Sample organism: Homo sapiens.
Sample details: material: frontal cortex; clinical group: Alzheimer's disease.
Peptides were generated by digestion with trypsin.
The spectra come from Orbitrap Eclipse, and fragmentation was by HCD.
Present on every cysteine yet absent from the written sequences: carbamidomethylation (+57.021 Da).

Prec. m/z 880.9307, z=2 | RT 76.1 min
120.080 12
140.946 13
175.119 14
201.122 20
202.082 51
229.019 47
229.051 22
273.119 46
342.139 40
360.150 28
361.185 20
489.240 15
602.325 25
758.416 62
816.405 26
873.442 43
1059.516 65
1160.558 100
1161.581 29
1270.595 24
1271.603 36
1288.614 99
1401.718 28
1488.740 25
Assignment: SNASIQTWDGVLQGER
How sure: 0.99
Modified residues: none | Molecular formula: C74H117N23O27 | Bonds covered: 12 of 15 | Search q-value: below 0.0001 | Source protein: Double-stranded RNA-specific editase 1 (ADARB1, P78563) | Protein positions: 535-550 | Taxon: Homo sapiens | Measured neutral mass: 1759.847 Da | Stretches of unproven order: S1-N2, G10-V11, G14-E15
What each peak is: 175.119 (y1); 201.122 (int. SI); 202.082 (b2); 273.119 (b3); 342.139 (b4-H2O); 360.150 (b4); 361.185 (y3); 489.240 (y4); 602.325 (y5); 758.416 (y7); 873.442 (y8); 1059.516 (y9); 1160.558 (y10); 1270.595 (y11-H2O); 1271.603 (y11-NH3); 1288.614 (y11); 1401.718 (y12); 1488.740 (y13)